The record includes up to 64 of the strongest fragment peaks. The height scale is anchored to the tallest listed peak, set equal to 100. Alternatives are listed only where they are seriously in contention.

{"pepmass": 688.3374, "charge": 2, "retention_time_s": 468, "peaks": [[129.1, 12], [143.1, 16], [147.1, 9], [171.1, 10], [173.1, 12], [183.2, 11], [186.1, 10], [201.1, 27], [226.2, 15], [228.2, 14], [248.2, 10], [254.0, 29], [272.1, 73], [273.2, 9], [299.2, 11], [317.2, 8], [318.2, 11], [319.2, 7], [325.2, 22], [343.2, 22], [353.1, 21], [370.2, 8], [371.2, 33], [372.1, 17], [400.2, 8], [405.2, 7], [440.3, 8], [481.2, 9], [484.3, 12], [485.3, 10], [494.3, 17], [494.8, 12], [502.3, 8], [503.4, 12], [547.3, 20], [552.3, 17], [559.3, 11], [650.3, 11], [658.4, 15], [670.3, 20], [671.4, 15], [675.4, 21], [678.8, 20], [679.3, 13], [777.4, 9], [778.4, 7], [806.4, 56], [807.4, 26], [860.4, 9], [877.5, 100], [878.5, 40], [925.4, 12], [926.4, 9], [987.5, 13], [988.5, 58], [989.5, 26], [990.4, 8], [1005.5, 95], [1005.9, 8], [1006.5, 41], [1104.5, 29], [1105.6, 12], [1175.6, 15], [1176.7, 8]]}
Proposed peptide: EAAVQAMQNNATK
Estimated confidence: firm
Backbone bonds with an ion: 10 of 12; Protein's organism: Nitrosopumilus maritimus; Stretches of unproven order: E1-A2
Fragment ions: {"877.5": "y8", "1005.5": "y9", "272.1": "b3", "806.4": "y7", "878.5": "y8 isotope", "371.2": "b4", "1104.5": "y10", "254.0": "b3-H2O", "201.1": "b2", "807.4": "y7 isotope", "343.2": "a4", "675.4": "y6", "353.1": "b4-H2O", "547.3": "y5", "552.3": "b6-H2O", "658.4": "y6-NH3", "1175.6": "y11", "987.5": "y9-H2O", "679.3": "precursor-H2O(2+)", "925.4": "b9-H2O", "129.1": "y1-H2O", "173.1": "a2", "503.4": "y9(2+)", "1105.6": "y10 isotope", "183.2": "b2-H2O", "248.2": "y2", "481.2": "b5-H2O", "147.1": "y1", "860.4": "y8-NH3", "1176.7": "y11 isotope", "319.2": "y3"}

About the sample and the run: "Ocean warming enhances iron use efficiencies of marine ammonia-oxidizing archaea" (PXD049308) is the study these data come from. Taxon: Nitrosopumilus maritimus SCM1. Mid-exponential cells; proteins extracted by modified bead-beating method, trypsin digested; LC-MS/MS on Dionex nanoLC coupled to Thermo Orbitrap Fusion. The sample: strain: SCM1; material: whole cells; medium: trace metal clean medium with 1 mM ammonia. The digest was prepared with trypsin. Data were collected on Orbitrap Fusion. Fragment m/z values are accurate only to about 0.5.